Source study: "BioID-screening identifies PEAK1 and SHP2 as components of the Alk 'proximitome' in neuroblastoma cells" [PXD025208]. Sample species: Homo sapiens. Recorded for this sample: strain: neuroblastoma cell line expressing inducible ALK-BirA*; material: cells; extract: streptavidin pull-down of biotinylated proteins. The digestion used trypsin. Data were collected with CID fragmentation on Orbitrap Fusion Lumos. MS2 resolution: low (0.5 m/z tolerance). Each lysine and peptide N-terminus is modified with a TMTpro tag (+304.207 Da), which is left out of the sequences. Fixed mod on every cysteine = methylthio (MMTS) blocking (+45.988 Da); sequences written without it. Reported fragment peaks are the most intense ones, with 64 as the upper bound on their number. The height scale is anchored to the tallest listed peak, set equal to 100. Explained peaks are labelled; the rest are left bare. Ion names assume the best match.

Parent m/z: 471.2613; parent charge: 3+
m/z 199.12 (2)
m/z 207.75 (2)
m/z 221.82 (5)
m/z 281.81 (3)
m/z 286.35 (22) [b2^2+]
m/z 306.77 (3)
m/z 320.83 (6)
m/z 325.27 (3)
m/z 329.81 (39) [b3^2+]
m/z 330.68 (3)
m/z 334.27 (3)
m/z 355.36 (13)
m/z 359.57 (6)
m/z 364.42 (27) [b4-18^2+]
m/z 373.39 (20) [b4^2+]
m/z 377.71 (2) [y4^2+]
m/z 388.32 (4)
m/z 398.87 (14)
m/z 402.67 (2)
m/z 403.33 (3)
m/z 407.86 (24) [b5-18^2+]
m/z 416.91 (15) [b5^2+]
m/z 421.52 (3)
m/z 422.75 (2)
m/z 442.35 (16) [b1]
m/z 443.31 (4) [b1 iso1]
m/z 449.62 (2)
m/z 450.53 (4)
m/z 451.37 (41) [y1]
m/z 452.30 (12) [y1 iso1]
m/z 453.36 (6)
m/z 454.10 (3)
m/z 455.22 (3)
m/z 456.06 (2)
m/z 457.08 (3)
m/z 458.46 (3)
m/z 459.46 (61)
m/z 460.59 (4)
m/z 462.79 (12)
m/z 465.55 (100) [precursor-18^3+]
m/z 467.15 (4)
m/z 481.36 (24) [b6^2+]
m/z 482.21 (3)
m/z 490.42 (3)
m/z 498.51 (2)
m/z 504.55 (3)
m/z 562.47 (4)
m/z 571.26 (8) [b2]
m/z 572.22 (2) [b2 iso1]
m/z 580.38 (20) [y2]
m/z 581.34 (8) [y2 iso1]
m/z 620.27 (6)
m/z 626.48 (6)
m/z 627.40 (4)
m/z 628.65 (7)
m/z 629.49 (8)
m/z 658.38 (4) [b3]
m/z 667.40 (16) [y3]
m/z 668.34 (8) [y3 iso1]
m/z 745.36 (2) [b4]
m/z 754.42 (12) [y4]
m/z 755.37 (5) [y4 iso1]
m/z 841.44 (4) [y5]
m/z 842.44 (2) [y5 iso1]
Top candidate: HESSSEK
Match probability: 0.99
Not ruled out: nothing close
Chemical formula: C47[13C]14H100N12[15N]4O21; Theoretical neutral mass: 1410.7600 Da; Mass error: +1.5 ppm; Bonds covered: 6 of 6; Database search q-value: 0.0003; Neutral mass: 1410.762 Da; Residues whose order the peaks leave open: none